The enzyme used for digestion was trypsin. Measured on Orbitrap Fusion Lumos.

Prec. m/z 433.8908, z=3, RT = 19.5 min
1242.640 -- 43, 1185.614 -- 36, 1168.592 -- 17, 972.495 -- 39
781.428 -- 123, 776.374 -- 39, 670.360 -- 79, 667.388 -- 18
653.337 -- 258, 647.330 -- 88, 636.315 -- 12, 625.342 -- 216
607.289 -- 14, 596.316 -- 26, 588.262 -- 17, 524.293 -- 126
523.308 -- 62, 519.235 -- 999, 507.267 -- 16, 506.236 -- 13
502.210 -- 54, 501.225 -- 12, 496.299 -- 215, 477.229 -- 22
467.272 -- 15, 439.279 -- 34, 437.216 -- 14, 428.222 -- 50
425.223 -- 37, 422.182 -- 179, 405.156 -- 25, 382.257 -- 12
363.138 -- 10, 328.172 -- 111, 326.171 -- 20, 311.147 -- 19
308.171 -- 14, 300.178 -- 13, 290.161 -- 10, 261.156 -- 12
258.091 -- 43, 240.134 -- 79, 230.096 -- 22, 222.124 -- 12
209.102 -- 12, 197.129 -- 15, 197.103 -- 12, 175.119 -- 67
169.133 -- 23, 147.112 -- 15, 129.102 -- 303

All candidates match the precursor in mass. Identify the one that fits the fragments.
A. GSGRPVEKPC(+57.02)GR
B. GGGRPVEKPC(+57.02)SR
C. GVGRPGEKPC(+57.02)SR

Best fit: B
b and y ions with a match: 2 for A, 13 for B and 10 for C.

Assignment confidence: 0.99
Assigned peaks: y1 at 175.119, y3 at 422.182, y4 at 519.235, y5 at 647.330, y6 at 776.374, y8 at 972.495, y10 at 1185.614, y11 at 1242.640, b4 at 328.172, b5 at 425.223, b6 at 524.293, b7 at 653.337, b8 at 781.428, y3-NH3 at 405.156, y4-H2O at 501.225, y4-NH3 at 502.210, y10-NH3 at 1168.592, b4-NH3 at 311.147, b6-NH3 at 507.267, b7-NH3 at 636.315, a4 at 300.178, a6 at 496.299, a7 at 625.342, internal PV-CO at 169.133, internal PV at 197.129, internal PC(+57.02)-CO at 230.096, internal PC(+57.02) at 258.091, internal PVE at 326.171